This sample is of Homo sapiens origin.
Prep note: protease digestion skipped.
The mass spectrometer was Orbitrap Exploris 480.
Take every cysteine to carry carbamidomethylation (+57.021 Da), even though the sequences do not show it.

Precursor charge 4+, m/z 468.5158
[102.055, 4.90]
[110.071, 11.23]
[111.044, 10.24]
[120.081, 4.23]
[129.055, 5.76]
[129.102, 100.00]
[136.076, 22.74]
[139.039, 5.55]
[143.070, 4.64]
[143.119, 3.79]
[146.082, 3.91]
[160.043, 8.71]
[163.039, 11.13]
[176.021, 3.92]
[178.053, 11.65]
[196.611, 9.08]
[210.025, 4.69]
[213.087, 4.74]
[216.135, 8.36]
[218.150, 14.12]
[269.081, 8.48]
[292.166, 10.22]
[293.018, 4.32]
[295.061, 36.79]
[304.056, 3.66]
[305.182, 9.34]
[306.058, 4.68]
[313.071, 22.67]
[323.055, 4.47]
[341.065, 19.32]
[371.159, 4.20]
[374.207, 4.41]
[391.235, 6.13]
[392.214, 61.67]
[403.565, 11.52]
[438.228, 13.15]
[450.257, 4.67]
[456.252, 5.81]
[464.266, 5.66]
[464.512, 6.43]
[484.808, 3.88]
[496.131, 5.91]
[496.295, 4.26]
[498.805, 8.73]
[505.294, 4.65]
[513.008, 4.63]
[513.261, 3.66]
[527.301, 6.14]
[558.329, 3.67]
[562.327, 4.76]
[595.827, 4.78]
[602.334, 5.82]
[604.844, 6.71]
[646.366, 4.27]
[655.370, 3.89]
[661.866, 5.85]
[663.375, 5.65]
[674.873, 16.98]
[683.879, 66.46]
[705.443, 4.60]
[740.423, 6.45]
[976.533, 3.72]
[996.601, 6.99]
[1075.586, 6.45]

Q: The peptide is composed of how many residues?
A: Number of residues: 17.

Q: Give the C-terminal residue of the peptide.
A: Alanine (A)

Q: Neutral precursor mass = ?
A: Take the m/z, subtract 1.00728, multiply what remains by 4, and you get 1870.034 Da.

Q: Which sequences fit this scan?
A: YKVLKQVHPDTGISSKA (0.98)

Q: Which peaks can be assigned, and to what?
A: 110.071 = Imm-H, 136.076 = Imm-Y, 196.611 = y4^2, 213.087 = internal PD, 216.135 = internal SK, 218.150 = y2, 292.166 = b2, 305.182 = y3, 371.159 = internal PDTG, 374.207 = b3-17, 391.235 = b3, 392.214 = y4, 403.565 = b10^3, 438.228 = y9^2, 456.252 = b12^3, 498.805 = b8^2, 505.294 = y5, 527.301 = y15^3, 604.844 = b10^2, 646.366 = b11-18^2, 655.370 = b11^2, 663.375 = y7, 674.873 = b12-18^2, 683.879 = b12^2, 740.423 = b13^2, 996.601 = b8